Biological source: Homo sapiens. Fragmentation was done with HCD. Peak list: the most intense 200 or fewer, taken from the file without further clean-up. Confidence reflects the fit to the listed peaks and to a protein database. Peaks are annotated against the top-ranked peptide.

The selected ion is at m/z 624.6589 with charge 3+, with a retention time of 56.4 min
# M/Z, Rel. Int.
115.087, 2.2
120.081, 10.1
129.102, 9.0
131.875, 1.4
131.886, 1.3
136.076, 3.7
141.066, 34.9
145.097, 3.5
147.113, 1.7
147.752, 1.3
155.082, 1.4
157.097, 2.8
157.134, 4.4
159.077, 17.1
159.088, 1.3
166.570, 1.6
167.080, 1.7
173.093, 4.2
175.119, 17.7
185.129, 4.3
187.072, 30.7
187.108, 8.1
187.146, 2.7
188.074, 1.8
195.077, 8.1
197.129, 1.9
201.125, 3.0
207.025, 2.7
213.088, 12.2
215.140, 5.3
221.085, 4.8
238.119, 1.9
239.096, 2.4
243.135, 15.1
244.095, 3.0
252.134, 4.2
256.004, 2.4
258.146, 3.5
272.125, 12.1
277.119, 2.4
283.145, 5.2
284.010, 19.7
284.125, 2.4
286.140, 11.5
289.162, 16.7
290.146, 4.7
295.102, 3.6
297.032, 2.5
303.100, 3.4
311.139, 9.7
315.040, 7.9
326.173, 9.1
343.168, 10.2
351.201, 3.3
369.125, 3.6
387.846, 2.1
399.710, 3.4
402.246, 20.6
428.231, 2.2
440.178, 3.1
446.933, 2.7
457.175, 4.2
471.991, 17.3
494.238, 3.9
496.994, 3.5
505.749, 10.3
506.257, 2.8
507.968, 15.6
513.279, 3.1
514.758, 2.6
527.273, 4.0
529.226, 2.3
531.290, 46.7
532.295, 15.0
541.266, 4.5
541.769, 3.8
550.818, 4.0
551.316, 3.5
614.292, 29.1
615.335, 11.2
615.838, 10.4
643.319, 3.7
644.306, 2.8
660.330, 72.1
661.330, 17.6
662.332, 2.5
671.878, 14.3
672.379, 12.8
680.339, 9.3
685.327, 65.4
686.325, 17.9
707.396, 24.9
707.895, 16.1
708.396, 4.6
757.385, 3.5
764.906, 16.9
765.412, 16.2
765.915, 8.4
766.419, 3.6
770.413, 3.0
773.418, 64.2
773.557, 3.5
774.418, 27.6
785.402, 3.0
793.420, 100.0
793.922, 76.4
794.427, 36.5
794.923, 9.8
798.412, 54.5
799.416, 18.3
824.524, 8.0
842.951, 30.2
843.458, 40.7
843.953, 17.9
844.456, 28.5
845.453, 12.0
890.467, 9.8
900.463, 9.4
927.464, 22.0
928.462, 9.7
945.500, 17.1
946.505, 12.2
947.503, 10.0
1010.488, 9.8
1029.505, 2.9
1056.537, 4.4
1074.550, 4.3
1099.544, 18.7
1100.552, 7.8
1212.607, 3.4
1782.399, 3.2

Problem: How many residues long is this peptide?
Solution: Peptide length = 17 residues.

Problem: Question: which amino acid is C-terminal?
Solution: That is arginine (R).

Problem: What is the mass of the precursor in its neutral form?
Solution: With 1.00728 as the proton mass, (m/z − 1.00728) × 3 = 1870.955 Da.

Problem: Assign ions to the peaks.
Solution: 129.102 is VG-28 internal; 145.097 is TA-28 internal; 155.082 is TA-18 internal; 157.097 is VG internal; 157.134 is AL-28 internal; 159.077 is AD-28 internal; 173.093 is TA internal; 175.119 is y1; 185.129 is AL internal; 187.072 is AD internal; 188.074 is AD internal 13C; 215.140 is LE-28 internal; 243.135 is LE internal; 244.095 is GDA internal; 272.125 is DVG internal; 286.140 is ADV internal; 289.162 is y2; 343.168 is b3; 399.710 is b8^2; 402.246 is y3; 505.749 is b10-18^2; 513.279 is y4-18; 514.758 is b10^2; 531.290 is y4; 532.295 is y4 13C; 541.266 is b11-18^2; 541.769 is b11-18^2 13C; 614.292 is b6; 660.330 is y5; 661.330 is y5 13C; 662.332 is y5 13C2; 685.327 is b7; 686.325 is b7 13C; 770.413 is a8; 773.418 is y6; 774.418 is y6 13C; 798.412 is b8; 799.416 is b8 13C; 927.464 is b9; 928.462 is b9 13C; 945.500 is y8; 946.505 is y8 13C; 947.503 is y8 13C2; 1010.488 is b10-18; 1056.537 is y9-18; 1074.550 is y9; 1099.544 is b11; 1100.552 is b11 13C; 1212.607 is b12

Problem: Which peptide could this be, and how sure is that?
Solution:
1) RADVGDALETALEQ(deam)LNR (0.90)